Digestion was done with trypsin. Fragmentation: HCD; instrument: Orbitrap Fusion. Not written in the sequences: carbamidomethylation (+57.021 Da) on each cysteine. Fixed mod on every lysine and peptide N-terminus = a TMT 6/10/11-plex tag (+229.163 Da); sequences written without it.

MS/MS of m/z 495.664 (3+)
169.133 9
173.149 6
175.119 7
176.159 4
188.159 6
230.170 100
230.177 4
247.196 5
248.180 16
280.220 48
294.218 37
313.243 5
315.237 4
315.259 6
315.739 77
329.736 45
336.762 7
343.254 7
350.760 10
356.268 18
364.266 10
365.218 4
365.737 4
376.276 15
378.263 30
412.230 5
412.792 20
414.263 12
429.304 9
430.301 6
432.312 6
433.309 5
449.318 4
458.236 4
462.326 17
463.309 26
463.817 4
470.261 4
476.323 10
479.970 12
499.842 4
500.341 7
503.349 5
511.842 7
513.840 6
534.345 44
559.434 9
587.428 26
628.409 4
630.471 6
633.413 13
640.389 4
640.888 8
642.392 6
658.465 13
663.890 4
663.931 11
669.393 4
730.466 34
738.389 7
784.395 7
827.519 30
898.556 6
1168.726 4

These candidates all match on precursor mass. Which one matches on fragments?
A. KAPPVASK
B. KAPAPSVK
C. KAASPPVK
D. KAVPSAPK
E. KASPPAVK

A fits best.

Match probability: 0.99
Assignments:
230.17  intact tag
329.74  b2++
534.35  y3
294.22  b1++
730.47  y5
827.52  y6
378.26  b3++
587.43  b1
463.31  y2
376.28  y1
633.41  y4
658.47  b2
414.26  y6++
476.32  b5++
559.43  a1
511.84  b6++
898.56  y7
630.47  a2
365.22  int APPV
365.74  y5++